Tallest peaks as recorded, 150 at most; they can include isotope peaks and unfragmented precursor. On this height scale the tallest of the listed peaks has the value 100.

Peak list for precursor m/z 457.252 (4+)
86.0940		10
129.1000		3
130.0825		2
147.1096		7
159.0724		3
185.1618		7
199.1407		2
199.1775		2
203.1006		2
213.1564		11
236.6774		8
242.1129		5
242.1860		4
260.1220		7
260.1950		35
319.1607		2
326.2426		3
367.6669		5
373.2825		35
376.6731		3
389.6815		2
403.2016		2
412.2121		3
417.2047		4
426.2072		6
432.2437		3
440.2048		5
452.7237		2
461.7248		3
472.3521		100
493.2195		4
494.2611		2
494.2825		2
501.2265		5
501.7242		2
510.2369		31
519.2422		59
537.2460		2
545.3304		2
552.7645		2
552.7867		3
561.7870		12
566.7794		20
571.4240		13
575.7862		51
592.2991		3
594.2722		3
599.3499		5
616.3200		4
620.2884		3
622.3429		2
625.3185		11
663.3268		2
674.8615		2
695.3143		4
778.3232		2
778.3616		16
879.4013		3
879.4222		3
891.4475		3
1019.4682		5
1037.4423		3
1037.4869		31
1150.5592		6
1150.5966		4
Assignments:
  260.1950 y2 +LK
  373.2825 y3 +I
  417.2047 b6(2+)
  1019.4682 b7 +W
  510.2369 b7(2+)
  566.7794 b8(2+) +I
  242.1860 y2-H2O
  501.2265 b7-H2O(2+)
  86.0940 imm L/I
  501.7242 b7-H2O(2+) M+1
Proposed sequence: KHHPWM[Oxidation]WISHPILK (highly likely, 85%)
Modified residues: oxidation on M6; Matched intensity: 25%; Backbone bonds with an ion: 5 of 13; Source protein: Pecanex-like protein 2 (PCNX2, A6NKB5); Organism: Homo sapiens; Measured neutral mass: 1824.979 Da

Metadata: Organism: Homo sapiens. Conditions of this sample: strain: 414C2 induced pluripotent stem cell line; material: cells. The digestion used trypsin. Which instrument? TripleTOF 5600.